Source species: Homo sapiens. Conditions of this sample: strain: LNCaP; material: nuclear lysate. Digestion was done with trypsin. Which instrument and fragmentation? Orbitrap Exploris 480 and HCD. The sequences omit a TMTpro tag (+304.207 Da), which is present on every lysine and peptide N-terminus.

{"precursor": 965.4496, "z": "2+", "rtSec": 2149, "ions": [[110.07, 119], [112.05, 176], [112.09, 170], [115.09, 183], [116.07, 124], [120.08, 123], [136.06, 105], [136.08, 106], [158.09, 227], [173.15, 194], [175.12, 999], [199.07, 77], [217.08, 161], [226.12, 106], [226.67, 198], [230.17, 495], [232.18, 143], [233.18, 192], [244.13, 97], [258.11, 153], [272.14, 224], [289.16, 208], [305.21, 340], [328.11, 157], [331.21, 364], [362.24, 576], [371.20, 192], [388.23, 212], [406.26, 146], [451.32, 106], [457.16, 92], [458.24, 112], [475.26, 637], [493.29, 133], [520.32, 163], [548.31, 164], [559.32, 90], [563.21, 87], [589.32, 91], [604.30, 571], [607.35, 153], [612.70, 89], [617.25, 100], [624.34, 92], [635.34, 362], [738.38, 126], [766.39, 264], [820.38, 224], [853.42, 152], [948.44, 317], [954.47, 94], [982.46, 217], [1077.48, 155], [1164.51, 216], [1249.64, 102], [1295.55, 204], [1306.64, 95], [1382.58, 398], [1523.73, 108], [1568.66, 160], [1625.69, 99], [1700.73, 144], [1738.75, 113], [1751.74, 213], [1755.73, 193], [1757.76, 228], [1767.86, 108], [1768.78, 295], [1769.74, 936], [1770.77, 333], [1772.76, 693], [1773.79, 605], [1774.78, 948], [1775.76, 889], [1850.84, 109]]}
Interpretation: GWSMSEQSEESVGGR (0.99)
Calculated monoisotopic mass: 1928.8859 Da
Precursor mass error: -0.6 ppm
Cleavages seen: 12 of 14
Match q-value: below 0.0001
Order not fixed by the main ion series: S8-E9
Peaks accounted for: 112.09 imm R-NH3, 158.09 y1-NH3, 175.12 y1, 226.12 internal-SVG-H2O, 244.13 internal-SVG, 272.14 y3-NH3, 289.16 y3, 305.21 intact tag, 362.24 b1, 371.20 y4-NH3, 388.23 y4, 458.24 y5-NH3, 475.26 y5, 520.32 a2, 548.31 b2, 604.30 y6, 607.35 a3, 635.34 b3, 766.39 b4, 820.38 y8, 853.42 b5, 948.44 y9, 954.47 a6, 982.46 b6, 1077.48 y10, 1164.51 y11, 1295.55 y12, 1382.58 y13, 1568.66 y14, 1738.75 b14-NH3